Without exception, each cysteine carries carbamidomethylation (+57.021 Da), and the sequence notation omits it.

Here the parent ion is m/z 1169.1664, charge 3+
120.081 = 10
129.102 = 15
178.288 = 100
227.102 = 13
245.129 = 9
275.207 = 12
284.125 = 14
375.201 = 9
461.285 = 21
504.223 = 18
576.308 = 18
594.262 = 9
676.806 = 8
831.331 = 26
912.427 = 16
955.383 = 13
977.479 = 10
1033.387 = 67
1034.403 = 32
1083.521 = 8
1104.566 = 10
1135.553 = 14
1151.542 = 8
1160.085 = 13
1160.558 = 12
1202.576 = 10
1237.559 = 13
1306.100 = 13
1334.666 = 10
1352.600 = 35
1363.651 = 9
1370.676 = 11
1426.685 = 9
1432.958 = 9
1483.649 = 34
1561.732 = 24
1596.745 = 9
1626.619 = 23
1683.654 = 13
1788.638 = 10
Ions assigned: y2 +KK 275.207, y3 +W 461.285, y4 +D 576.308, y7 +CQI 977.479, y9 +TG 1135.553, y11 +GC 1352.600, y11 2+ 676.806, y12 +M 1483.649, y13 +I 1596.745, b4 504.223, b7 +PDD 831.331, b9 +SD 1033.387, b14 1626.619, b15 +G 1683.654, b17 2+ +PE 955.383, y1-H2O 129.102, internal EP 227.102, internal PF 245.129, internal GPE 284.125, immonium F 120.081
Hits:
1. MRSEPDDSDPFSFDGPEIMGCTGCQIDWKK [fairly high]
Modified residues: only the fixed ones; Elemental formula: C148H221N39O52S4; Calculated monoisotopic mass: 3504.4731 Da; Error: +1.2 ppm; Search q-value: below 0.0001; From protein: Nucleosome assembly protein 1-like 1 (Nap1l1, P28656); Location: 235-264; Measured neutral mass: 3504.477 Da

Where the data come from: The sample was obtained from Mus musculus. Conditions of this sample: material: chromatoid body from testis; genotype: control (Smg6 floxed, Ngn3-Cre negative); extract: DDX4 immunoprecipitation (chromatoid body isolation). Digestion enzyme: trypsin. MS2 spectra: HCD, acquired on LTQ Orbitrap Elite.